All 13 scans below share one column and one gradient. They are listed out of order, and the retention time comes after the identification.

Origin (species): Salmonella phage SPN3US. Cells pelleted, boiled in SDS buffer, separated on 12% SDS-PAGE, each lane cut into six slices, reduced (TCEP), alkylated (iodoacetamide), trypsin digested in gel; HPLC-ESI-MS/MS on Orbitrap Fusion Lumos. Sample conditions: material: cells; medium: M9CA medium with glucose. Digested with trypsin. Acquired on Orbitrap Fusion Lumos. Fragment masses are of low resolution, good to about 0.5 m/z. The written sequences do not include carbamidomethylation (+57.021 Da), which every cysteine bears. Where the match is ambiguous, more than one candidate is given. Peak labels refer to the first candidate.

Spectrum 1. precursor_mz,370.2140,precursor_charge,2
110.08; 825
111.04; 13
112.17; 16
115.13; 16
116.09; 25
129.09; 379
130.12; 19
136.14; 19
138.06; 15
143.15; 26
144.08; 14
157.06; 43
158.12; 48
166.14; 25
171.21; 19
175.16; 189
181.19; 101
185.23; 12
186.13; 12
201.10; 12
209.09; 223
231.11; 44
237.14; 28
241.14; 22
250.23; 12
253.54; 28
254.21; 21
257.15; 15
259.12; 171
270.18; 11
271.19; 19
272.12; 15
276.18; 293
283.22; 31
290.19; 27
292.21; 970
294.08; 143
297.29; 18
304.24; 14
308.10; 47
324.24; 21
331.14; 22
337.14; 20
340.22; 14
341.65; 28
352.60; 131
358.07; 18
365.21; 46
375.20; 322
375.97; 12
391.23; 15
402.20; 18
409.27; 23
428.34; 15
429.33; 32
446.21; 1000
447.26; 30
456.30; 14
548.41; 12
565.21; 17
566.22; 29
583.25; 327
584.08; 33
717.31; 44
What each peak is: 175.16: y1+; 276.18: y2+; 375.20: y3+; 446.21: y4+; 583.25: y5+; 292.21: y5++; 341.65: y6++; 294.08: b3+; 365.21: b4+; 158.12: y1-NH3+; 259.12: y2-NH3+; 566.22: y5-NH3+; 129.09: a2+; 110.08: imm(H); 447.26: y4+ isotope; 584.08: y5+ isotope
ID: GVHAVTR
Match confidence: 0.99
Eluted at 31.0 min

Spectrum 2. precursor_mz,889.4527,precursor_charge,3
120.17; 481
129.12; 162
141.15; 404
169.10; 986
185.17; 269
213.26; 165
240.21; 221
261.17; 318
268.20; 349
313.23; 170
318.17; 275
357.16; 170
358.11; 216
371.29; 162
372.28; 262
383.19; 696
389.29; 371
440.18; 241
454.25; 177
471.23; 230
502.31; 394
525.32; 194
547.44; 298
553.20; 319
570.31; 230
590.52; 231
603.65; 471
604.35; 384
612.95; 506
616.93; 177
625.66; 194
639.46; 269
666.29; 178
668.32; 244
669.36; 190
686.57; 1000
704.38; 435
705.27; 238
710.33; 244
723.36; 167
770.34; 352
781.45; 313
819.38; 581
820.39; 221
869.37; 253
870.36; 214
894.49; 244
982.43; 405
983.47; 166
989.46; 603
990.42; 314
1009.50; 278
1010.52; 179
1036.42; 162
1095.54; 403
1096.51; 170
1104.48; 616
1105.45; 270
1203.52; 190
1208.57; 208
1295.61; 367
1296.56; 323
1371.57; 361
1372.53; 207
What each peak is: 261.17: y2+; 704.38: y6+; 819.38: y7+; 989.46: y9+; 1104.48: y10+; 1371.57: y13+; 686.57: y13++; 318.17: b3+; 710.33: b7+; 781.45: b8+; 894.49: b9+; 1009.50: b10+; 612.95: b12++; 1295.61: b13+; 982.43: b20++; 129.12: y1-H2O+; 639.46: b13-H2O++; 723.36: b15-H2O++; 371.29: b4-H2O+ or y3-H2O+; 389.29: y3+ or b4+; 502.31: y4+ or b5+; 1203.52: y11+ or b24++; 120.17: imm(F); 705.27: y6+ isotope; 820.39: y7+ isotope; 990.42: y9+ isotope; 1010.52: b10+ isotope; 1105.45: y10+ isotope; 1296.56: b13+ isotope; 1372.53: y13+ isotope
ID: LGFAIAHALDNTAPAVDGIDSDLQNK
Match confidence: 0.99
Eluted at 87.9 min

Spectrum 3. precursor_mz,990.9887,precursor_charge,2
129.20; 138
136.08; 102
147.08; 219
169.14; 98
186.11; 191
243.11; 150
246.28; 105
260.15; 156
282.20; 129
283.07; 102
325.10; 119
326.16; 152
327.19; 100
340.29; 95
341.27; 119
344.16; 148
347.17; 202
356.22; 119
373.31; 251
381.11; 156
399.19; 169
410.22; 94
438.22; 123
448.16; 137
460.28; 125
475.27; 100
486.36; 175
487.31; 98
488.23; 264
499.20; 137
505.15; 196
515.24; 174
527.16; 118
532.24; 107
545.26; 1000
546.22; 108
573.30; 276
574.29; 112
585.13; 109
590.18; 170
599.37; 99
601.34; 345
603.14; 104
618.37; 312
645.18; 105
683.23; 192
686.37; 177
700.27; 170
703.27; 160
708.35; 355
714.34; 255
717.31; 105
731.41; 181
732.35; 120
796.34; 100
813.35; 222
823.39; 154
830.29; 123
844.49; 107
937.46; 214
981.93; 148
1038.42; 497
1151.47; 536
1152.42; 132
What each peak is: 147.08: y1+; 246.28: y2+; 347.17: y3+; 448.16: y4+; 545.26: y5+; 708.35: y6+; 823.39: y7+; 937.46: y8+; 1038.42: y9+; 1151.47: y10+; 186.11: b2+; 344.16: b4+; 475.27: b5+; 603.14: b6+; 717.31: b7+; 830.29: b8+; 326.16: b4-H2O+; 585.13: b6-H2O+; 700.27: b7-NH3+; 813.35: b8-NH3+; 981.93: precursor-H2O++; 136.08: imm(Y); 546.22: y5+ isotope; 1152.42: y10+ isotope
ID: ANTGMQNIITNDYPTTVK
Match confidence: 0.99
Eluted at 63.8 min

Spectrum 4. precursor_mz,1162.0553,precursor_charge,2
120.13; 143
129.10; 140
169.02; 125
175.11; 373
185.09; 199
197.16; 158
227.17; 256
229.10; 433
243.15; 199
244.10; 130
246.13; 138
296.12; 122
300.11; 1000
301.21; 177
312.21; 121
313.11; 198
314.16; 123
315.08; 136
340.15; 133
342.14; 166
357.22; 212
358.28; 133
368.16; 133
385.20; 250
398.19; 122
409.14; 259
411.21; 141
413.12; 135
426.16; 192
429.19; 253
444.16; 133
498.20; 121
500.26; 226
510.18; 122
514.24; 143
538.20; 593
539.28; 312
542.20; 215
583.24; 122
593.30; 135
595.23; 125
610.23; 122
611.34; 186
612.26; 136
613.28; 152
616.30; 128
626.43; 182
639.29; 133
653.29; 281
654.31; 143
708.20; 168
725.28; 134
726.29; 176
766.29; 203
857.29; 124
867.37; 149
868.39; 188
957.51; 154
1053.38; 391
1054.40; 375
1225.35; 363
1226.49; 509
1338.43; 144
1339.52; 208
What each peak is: 175.11: y1+; 246.13: y2+; 409.14: y3+; 538.20: y4+; 653.29: y5+; 766.29: y6+; 867.37: y7+; 1053.38: y8+; 1225.35: y10+; 613.28: y10++; 1338.43: y11+; 229.10: b2+; 300.11: b3+; 413.12: b4+; 542.20: b5+; 639.29: b6-NH3+; 725.28: b7-H2O+; 726.29: b7-NH3+; 385.20: a4+; 514.24: a5+; 957.51: a9+; 654.31: y5+ isotope
ID: LDALENSLELGDWTLDEYAR
Match confidence: 0.99
Eluted at 101.1 min

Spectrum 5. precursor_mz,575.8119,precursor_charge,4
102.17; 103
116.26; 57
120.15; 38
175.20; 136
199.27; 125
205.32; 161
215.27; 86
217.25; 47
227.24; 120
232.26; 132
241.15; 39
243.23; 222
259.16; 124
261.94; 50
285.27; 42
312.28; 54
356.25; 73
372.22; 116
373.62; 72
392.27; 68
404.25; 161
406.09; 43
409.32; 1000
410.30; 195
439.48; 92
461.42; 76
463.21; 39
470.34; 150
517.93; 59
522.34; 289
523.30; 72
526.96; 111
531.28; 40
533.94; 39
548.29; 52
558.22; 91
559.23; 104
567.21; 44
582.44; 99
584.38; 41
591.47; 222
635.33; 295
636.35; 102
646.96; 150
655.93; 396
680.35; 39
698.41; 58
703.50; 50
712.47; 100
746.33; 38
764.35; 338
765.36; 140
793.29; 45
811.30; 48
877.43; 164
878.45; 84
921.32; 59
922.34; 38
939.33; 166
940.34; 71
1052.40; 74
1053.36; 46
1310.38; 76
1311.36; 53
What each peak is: 175.20: y1+; 312.28: y2+; 409.32: y3+; 205.32: y3++; 522.34: y4+; 635.33: y5+; 764.35: y6+; 877.43: y7+; 439.48: y7++; 698.41: b6+; 811.30: b7+; 406.09: b7++; 939.33: b8+; 470.34: b8++; 1052.40: b9+; 526.96: b9++; 591.47: b10++; 1310.38: b11+; 655.93: b11++; 712.47: b12++; 746.33: y6-H2O+; 582.44: b10-H2O++; 646.96: b11-H2O++; 410.30: y3+ isotope; 523.30: y4+ isotope; 636.35: y5+ isotope; 765.36: y6+ isotope; 878.45: y7+ isotope; 940.34: b8+ isotope; 1053.36: b9+ isotope; 1311.36: b11+ isotope
ID: (ac)-TTNTHTLQIEEILELLPHR
Match confidence: 0.99
Eluted at 101.4 min

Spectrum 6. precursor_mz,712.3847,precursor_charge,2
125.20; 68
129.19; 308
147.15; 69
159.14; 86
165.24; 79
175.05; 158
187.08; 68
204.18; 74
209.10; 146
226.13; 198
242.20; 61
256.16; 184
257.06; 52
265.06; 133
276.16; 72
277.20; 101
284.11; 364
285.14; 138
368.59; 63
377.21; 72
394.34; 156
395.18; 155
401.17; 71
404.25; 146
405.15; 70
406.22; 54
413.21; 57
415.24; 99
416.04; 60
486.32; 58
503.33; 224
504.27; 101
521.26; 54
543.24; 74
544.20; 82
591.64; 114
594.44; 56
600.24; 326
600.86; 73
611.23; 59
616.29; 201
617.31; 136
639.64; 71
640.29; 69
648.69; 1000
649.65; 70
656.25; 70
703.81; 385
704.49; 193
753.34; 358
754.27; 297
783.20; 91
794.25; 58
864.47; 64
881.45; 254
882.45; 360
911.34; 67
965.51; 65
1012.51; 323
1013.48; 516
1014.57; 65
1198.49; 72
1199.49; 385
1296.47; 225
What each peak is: 175.05: y1+; 276.16: y2+; 404.25: y3+; 503.33: y4+; 616.29: y5+; 753.34: y6+; 377.21: y6++; 881.45: y7+; 1012.51: y8+; 1198.49: y9+; 600.24: y9++; 648.69: y10++; 226.13: b2+; 543.24: b4+; 486.32: y4-NH3+; 864.47: y7-NH3+; 209.10: b2-NH3+; 394.34: b3-H2O+; 703.81: precursor-H2O++; 159.14: imm(W); 504.27: y4+ isotope
ID: KPWMQHLVQTR
Match confidence: 0.99
Eluted at 45.3 min

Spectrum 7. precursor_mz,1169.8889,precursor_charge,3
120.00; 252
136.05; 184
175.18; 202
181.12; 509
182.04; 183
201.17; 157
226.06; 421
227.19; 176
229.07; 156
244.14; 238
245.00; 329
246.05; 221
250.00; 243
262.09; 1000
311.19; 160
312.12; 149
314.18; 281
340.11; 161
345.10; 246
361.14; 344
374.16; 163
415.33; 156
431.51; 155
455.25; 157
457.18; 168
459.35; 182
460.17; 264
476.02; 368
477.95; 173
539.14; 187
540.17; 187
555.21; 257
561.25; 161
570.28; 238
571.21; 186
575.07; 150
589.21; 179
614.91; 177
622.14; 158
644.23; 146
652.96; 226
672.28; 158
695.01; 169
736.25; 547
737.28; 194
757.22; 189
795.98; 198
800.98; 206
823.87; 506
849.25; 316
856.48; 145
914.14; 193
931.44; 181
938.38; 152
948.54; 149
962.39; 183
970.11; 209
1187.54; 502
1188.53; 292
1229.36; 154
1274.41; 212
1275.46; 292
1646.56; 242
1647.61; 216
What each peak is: 175.18: y1+; 361.14: y3+; 181.12: y3++; 476.02: y4+; 589.21: y5+; 736.25: y6+; 849.25: y7+; 962.39: y8+; 1187.54: y10+; 1274.41: y11+; 1646.56: y15+; 823.87: y15++; 262.09: b2+; 575.07: b5+; 672.28: b6+; 800.98: b7+; 914.14: b8+; 931.44: b16++; 644.23: a6+; 245.00: b2-NH3+ or b4++; 120.00: imm(F); 737.28: y6+ isotope; 1188.53: y10+ isotope; 1647.61: y15+ isotope
ID: NM(ox)PESPEIFEQAMNNLPGAFSPQLLFLDADR
Match confidence: 0.98
Eluted at 119.1 min

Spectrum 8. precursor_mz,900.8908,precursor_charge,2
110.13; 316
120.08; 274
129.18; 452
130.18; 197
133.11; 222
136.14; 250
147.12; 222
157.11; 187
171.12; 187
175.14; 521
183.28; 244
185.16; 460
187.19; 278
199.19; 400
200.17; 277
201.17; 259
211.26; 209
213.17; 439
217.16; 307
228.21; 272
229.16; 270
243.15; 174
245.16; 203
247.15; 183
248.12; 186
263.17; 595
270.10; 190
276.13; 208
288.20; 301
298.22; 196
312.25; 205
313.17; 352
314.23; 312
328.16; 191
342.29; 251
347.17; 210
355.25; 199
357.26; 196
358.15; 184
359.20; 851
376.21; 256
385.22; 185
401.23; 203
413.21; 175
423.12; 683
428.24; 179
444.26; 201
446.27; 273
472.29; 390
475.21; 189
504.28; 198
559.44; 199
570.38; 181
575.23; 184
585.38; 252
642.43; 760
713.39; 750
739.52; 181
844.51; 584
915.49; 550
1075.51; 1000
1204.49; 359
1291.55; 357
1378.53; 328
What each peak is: 175.14: y1+; 288.20: y2+; 359.20: y3+; 472.29: y4+; 585.38: y5+; 642.43: y6+; 713.39: y7+; 844.51: y8+; 915.49: y9+; 1075.51: y10+; 1204.49: y11+; 1291.55: y12+; 1378.53: y13+; 263.17: b2+; 423.12: b3+; 157.11: y1-H2O+; 270.10: y2-H2O+; 245.16: b2-H2O+; 120.08: a1+
ID: M(ox)DCSSECAMAGLLALR
Match confidence: 0.99
Eluted at 78.4 min

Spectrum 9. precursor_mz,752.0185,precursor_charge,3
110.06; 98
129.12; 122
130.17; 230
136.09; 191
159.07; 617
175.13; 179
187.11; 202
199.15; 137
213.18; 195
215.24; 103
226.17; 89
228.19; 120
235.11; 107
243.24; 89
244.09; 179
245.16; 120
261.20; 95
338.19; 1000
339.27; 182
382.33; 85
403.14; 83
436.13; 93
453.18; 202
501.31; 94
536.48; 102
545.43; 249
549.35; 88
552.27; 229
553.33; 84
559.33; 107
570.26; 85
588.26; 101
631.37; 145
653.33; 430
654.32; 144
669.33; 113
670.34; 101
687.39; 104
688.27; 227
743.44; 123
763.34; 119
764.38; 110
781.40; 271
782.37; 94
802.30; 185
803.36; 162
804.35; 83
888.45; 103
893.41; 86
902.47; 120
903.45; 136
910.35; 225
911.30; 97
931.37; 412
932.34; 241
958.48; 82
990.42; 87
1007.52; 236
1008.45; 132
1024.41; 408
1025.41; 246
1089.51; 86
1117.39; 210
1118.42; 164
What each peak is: 175.13: y1+; 338.19: y2+; 453.18: y3+; 552.27: y4+; 653.33: y5+; 781.40: y6+; 910.35: y7+; 1024.41: y8+; 501.31: b4+; 588.26: b5+; 687.39: b6+; 802.30: b7+; 931.37: b8+; 1117.39: b9+; 559.33: b9++; 436.13: y3-NH3+; 763.34: y6-H2O+; 893.41: y7-NH3+; 570.26: b5-H2O+; 669.33: b6-H2O+; 235.11: a2+; 110.06: imm(H); 136.09: imm(Y); 159.07: imm(W); 553.33: y4+ isotope; 654.32: y5+ isotope; 782.37: y6+ isotope; 911.30: y7+ isotope; 932.34: b8+ isotope; 1025.41: y8+ isotope; 1118.42: b9+ isotope
ID: VYTHSVDEWLNEQTVDYR
Match confidence: 0.99
Eluted at 72.4 min

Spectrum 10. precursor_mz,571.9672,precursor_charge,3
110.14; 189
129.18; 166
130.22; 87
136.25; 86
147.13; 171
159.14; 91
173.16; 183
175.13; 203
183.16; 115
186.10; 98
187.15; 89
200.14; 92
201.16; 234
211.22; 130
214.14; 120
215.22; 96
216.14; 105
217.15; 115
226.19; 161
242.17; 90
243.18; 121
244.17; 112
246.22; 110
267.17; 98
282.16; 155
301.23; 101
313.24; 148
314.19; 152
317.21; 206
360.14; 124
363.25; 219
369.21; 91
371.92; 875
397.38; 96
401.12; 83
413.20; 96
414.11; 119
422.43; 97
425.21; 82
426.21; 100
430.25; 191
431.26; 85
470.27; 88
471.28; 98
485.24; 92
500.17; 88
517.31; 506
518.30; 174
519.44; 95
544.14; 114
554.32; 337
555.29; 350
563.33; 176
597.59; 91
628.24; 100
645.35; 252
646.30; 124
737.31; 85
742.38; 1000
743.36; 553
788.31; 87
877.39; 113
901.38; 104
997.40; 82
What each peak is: 175.13: y1+; 246.22: y2+; 317.21: y3+; 159.14: y3++; 430.25: y4+; 517.31: y5+; 645.35: y6+; 742.38: y7+; 371.92: y7++; 422.43: y8++; 201.16: b2+; 485.24: b5+; 282.16: b3-H2O+; 173.16: a2+; 518.30: y5+ isotope; 646.30: y6+ isotope; 743.36: y7+ isotope
ID: LSVNAQSGNTPQSLAAR
Match confidence: 0.99
Eluted at 48.9 min

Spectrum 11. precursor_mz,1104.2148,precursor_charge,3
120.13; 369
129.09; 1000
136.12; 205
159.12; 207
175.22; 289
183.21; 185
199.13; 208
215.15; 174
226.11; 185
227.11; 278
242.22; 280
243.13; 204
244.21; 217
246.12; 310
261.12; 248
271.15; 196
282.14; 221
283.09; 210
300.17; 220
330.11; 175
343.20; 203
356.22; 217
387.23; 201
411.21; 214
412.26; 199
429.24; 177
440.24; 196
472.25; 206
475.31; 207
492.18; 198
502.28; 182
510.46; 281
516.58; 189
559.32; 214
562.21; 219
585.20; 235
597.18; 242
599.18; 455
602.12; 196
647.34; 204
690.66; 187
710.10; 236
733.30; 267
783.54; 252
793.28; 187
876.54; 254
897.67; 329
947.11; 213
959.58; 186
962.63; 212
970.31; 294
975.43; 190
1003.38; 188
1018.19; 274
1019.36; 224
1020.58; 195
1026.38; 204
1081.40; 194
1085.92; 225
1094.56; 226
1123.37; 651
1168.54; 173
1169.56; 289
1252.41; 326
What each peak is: 175.22: y1+; 647.34: y5+; 1026.38: y8+; 1123.37: y9+; 1252.41: y10+; 599.18: y14+++; 962.63: y15++; 1168.54: y19++; 242.22: b2+; 356.22: b3+; 733.30: b6+; 975.43: b8+; 271.15: y2-NH3+; 897.67: y7+ or y14++; 120.13: imm(F); 159.12: imm(W)
ID: LKNDFDLEMPIAEWLDKEPELHEETLR
Match confidence: 0.99
Eluted at 99.5 min

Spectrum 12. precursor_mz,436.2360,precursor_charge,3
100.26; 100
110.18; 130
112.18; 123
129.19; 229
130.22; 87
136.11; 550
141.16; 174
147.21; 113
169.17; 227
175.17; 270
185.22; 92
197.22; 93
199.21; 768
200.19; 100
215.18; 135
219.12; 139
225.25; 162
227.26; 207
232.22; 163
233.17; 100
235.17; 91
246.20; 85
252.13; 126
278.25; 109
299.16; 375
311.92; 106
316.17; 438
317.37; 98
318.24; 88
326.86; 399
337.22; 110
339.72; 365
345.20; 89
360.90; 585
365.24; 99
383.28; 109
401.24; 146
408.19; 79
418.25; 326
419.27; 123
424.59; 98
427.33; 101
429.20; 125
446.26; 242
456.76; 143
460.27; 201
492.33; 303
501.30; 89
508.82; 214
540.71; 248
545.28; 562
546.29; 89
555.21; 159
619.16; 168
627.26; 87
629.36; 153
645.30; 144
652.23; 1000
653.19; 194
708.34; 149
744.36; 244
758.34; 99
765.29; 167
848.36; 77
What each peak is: 175.17: y1+; 232.22: y2+; 418.25: y4+; 555.21: y5+; 652.23: y6+; 326.86: y6++; 765.29: y7+; 383.28: y7++; 456.76: y8++; 492.33: y9++; 540.71: y10++; 227.26: b2+; 215.18: y2-NH3+; 401.24: y4-NH3+; 199.21: a2+; 360.90: y10+++ or y3+; 110.18: imm(H); 419.27: y4+ isotope; 653.19: y6+ isotope
ID: LLPAM(ox)LPHGEGR
Match confidence: 0.99
Eluted at 44.7 min

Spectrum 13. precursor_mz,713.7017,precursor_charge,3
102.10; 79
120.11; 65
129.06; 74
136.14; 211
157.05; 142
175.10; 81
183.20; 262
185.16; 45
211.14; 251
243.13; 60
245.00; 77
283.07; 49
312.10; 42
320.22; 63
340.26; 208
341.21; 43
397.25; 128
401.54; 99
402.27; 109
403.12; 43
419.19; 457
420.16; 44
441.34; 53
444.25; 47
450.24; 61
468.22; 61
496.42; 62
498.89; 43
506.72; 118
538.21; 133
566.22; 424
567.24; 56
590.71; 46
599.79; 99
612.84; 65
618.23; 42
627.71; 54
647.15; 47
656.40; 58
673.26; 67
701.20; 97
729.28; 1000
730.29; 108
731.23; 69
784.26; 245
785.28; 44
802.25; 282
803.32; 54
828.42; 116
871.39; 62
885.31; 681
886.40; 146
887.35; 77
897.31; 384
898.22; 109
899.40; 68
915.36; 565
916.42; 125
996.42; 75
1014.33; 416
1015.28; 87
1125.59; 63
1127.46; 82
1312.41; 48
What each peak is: 175.10: y1+; 419.19: y3+; 566.22: y4+; 729.28: y5+; 828.42: y6+; 885.31: y7+; 1014.33: y8+; 1127.46: y9+; 612.84: y10++; 185.16: b2+; 538.21: b5+; 701.20: b6+; 802.25: b7+; 401.54: b7++; 915.36: b8+; 506.72: b9++; 1125.59: b10+; 627.71: b11++; 656.40: b12++; 996.42: y8-H2O+; 784.26: b7-H2O+; 897.31: b8-H2O+; 673.26: a6+; 157.05: a2+ or y1-H2O+; 120.11: imm(F); 136.14: imm(Y); 420.16: y3+ isotope; 567.24: y4+ isotope; 730.29: y5+ isotope; 785.28: b7-H2O+ isotope; 803.32: b7+ isotope; 886.40: y7+ isotope; 898.22: b8-H2O+ isotope; 916.42: b8+ isotope; 1015.28: y8+ isotope
ID: AISEHYTIPLEGVYFPFR
Match confidence: 0.99
Eluted at 91.2 min